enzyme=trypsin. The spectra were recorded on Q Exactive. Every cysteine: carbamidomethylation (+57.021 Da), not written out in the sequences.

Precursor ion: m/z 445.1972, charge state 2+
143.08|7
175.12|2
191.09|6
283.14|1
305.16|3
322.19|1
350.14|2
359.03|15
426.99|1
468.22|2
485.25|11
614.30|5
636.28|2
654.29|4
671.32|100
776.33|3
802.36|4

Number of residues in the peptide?
Its length is 7 residues.

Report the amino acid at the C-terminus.
The residue is arginine (R).

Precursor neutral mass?
From (m/z − 1.00728) × 2 we get 888.380 Da.

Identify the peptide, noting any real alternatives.
SMGEYFR (0.99)

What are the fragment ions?
m/z 175.12: y1
m/z 191.09: a2
m/z 305.16: y2-17
m/z 322.19: y2
m/z 350.14: int. GEY
m/z 468.22: y3-17
m/z 485.25: y3
m/z 614.30: y4
m/z 654.29: y5-17
m/z 671.32: y5
m/z 802.36: y6

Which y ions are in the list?
y1, y2, y3, y4, y5 and y6.

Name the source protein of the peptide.
ATP synthase F(1) complex subunit alpha, mitochondrial (ATP5F1A, P25705), residues 295 to 301.

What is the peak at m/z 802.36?
mz=802.36; ion=y6; description=the last 6 residues (MGEYFR), charge 1+